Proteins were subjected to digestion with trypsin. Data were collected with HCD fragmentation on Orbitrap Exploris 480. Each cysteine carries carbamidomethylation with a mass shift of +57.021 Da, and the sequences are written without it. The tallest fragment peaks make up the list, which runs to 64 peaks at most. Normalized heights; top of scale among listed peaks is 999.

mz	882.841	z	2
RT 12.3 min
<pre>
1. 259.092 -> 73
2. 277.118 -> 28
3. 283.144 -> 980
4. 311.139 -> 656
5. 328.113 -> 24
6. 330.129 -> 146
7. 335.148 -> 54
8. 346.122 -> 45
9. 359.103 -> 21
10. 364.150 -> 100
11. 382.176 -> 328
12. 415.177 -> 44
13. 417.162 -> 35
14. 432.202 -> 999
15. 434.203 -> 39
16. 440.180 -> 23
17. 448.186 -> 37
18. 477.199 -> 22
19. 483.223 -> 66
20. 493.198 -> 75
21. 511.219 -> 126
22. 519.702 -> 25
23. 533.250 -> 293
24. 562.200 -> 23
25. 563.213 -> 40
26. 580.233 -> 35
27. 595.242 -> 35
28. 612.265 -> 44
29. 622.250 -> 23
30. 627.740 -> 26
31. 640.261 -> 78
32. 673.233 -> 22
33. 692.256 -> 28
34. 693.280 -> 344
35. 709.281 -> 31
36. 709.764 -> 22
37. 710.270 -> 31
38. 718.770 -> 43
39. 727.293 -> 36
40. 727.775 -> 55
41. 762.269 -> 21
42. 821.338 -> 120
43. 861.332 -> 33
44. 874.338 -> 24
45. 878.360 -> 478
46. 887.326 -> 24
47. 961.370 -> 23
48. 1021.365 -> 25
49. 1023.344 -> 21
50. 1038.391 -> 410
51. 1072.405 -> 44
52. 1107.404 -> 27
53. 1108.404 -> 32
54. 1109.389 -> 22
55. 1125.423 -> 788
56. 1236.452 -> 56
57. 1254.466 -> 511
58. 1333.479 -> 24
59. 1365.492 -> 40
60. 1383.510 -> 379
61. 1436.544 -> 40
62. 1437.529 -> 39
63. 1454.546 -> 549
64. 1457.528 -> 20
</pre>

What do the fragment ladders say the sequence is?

With a charge of 2+, the precursor at m/z 882.841 amounts to 1763.667 Da as a neutral molecule.

y-ion ladder, read starting at the C-terminus, from H2O plus a proton (19.018):
y2 335.148: +316.130 = perhaps C(+57.02) + R (order unknown)
y3 432.202: +97.054 = P
y4 533.250: +101.048 = T
y5 693.280: +160.030 = C(+57.02)
y6 821.338: +128.058 = Q
y7 878.360: +57.022 = G
y8 1038.391: +160.031 = C(+57.02)
y9 1125.423: +87.032 = S
y10 1254.466: +129.043 = E
y11 1383.510: +129.044 = E
y12 1454.546: +71.036 = A
Mass difference, last y ion to MH+: 310.13 = perhaps F + Y (order unknown)

Stepping through the b ions from the N-terminus, beginning from a proton (1.007):
b2 311.139: +310.132 = perhaps F + Y (order unknown)
b3 382.176: +71.037 = A
b4 511.219: +129.043 = E
b5 640.261: +129.042 = E
b6 727.293: +87.032 = S
b7 887.326: +160.033 = C(+57.02)
b9 1072.405: +185.079 = perhaps A + N, or G + Q (order unknown)
b11 1333.479: +261.074 = perhaps C(+57.02) + T, or M(+15.99) + N (order unknown)
The whole peptide (MH+ - H2O) lies 413.19 above the last b ion, matching a stretch that the mass alone does not identify

From these steps alone: [310.132 Da]AEESCGQCTP[316.130 Da].

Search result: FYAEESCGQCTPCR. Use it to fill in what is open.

- FY: calculated 310.132, observed 310.132
- C[Carbamidomethyl]R: calculated 316.132, observed 316.130
Total: 1763.670 Da calculated, 1763.667 Da from the precursor.

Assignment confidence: confident, 99%
Interpreted peaks:
mz,ion
335.148,y2
432.202,y3
533.250,y4
693.280,y5
821.338,y6
878.360,y7
1038.391,y8
519.702,y8 2+
1125.423,y9
563.213,y9 2+
1254.466,y10
627.740,y10 2+
1383.510,y11
692.256,y11 2+
1454.546,y12
727.775,y12 2+
311.139,b2
382.176,b3
511.219,b4
640.261,b5
727.293,b6
887.326,b7
1072.405,b9
1333.479,b11
415.177,y3-NH3
861.332,y7-NH3
1021.365,y8-NH3
1107.404,y9-H2O
1108.404,y9-NH3
1236.452,y10-H2O
1365.492,y11-H2O
1436.544,y12-H2O
1437.529,y12-NH3
718.770,y12-H2O 2+
622.250,b5-H2O
709.281,b6-H2O
283.144,a2
483.223,a4
612.265,a5
259.092,EE internal
328.113,EES-H2O internal
330.129,AEE internal
346.122,EES internal
364.150,YAE internal
417.162,AEES internal